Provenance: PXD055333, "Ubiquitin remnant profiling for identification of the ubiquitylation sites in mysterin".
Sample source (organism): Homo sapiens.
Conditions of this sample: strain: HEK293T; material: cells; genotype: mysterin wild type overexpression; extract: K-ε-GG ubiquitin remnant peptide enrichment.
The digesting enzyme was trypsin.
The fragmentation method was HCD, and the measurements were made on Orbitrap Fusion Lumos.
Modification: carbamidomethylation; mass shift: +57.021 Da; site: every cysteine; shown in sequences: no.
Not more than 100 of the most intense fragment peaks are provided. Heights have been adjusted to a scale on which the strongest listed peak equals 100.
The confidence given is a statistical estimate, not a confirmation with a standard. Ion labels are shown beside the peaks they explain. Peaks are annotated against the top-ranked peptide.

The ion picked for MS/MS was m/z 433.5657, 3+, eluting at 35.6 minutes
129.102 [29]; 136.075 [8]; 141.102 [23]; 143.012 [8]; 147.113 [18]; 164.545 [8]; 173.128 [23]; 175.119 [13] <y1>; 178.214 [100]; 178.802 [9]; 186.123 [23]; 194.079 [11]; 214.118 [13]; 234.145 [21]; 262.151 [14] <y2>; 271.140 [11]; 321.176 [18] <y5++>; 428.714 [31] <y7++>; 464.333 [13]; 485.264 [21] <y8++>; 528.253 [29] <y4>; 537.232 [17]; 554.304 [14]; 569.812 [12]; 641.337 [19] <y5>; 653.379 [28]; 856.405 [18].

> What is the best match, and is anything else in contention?
SK[+114.0429]LSQLHESR 0.99